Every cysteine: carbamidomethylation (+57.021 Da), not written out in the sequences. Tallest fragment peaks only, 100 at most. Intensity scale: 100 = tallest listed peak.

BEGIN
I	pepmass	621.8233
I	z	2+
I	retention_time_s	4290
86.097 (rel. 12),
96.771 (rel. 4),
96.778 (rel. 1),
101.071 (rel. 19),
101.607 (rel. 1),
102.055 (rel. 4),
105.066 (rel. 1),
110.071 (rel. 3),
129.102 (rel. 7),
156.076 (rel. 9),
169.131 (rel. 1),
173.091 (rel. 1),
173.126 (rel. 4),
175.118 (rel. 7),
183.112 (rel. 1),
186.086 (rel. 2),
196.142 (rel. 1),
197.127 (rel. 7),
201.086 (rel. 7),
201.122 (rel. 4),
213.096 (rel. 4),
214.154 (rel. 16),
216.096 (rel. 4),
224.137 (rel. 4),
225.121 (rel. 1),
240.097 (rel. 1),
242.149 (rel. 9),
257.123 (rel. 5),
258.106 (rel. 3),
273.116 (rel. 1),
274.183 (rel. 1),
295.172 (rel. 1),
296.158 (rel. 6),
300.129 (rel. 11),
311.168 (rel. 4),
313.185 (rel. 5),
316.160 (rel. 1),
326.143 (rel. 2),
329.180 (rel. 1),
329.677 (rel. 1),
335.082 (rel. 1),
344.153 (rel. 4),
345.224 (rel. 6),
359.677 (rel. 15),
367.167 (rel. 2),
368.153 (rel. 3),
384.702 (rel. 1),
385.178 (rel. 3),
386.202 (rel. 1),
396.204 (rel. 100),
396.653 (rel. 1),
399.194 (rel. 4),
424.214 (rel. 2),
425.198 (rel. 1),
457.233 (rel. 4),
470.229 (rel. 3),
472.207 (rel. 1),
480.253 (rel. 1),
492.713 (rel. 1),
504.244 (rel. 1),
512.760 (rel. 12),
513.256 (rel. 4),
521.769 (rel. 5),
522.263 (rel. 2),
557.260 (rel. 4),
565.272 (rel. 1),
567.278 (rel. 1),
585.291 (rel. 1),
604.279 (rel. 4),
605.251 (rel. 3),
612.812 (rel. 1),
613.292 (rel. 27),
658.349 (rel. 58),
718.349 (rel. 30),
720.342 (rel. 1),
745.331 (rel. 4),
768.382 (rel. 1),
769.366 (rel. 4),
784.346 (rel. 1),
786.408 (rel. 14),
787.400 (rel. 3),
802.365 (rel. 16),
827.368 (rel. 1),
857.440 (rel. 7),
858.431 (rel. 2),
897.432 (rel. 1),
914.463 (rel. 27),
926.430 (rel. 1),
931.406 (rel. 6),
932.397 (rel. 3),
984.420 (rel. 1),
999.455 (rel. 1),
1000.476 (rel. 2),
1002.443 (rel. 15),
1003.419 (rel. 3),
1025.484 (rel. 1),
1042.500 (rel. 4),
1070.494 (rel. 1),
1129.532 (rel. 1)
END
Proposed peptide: LSQGAQPTDAVR, high
Modified residues: none
Formula: C51H87N17O19
Calculated monoisotopic mass: 1241.6364 Da
Cleavages seen: 9 of 11
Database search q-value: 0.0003
Measured neutral mass: 1241.632 Da
Peak labels:
y1+: 175.118
y2+: 274.183
y3+: 345.224
y6+: 658.349
y6++: 329.677
y7+: 786.408
y8+: 857.440
y9+: 914.463
y10++: 521.769
y11++: 565.272
b2+: 201.122
b3+: 329.180
b4+: 386.202
b5+: 457.233
b6+: 585.291
y7-H2O+: 768.382
y7-NH3+: 769.366
y7-H2O++: 384.702
y9-NH3+: 897.432
y10-NH3+: 1025.484
y10-H2O++: 512.760
y10-NH3++: 513.256
b2-H2O+: 183.112
b3-H2O+: 311.168
b6-H2O+: 567.278
a2+: 173.126
parent-H2O++: 612.812
internal-QGA: 257.123
internal-SQG: 273.116
internal-SQGA: 344.153
internal-QGAQ: 385.178
immonium L/I: 86.097
immonium Q: 101.071

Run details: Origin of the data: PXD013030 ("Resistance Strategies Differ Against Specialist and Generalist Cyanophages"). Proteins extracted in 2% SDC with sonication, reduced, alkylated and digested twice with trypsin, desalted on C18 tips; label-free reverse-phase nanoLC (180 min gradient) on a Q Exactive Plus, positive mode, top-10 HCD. Experimental condition: organism: Synechococcus; treatment: cyanophage infection. Proteins were subjected to digestion with trypsin. Spectra were acquired by HCD fragmentation.